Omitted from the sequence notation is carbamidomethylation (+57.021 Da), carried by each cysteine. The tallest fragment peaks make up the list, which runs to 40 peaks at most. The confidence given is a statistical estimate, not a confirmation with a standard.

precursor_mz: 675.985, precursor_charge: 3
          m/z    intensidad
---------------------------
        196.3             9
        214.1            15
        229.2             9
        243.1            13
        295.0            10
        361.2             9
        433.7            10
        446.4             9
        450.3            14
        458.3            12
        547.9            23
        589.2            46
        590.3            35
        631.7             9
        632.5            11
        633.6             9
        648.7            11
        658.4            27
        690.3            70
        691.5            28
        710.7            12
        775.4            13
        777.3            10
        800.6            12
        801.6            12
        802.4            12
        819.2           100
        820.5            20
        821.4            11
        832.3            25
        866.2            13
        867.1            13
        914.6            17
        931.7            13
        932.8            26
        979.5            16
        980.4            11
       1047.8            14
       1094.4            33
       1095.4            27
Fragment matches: y3 = 361.2, y5 = 589.2, y6 = 690.3, y7 = 819.2, b2 = 295.0, b7 = 866.2, b7++ = 433.7, b8 = 979.5, b9 = 1094.4, b9++ = 547.9, y7-NH3 = 802.4, b8 isotope = 980.4, b9 isotope = 1095.4
Candidate: FM(+15.99)DDHGFLDIETPMLTK 99%
Mods: oxidation on M2
Cleavages seen: 8 of 16
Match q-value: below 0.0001
Species: Escherichia coli

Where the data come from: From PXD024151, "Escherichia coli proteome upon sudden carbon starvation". Material from Escherichia coli was analysed. Sample details: material: cells. Protease for the digest: trypsin. Tandem mass spectra were obtained on LTQ Orbitrap Elite by means of CID fragmentation. The fragment scans are low resolution (about ±0.5 m/z).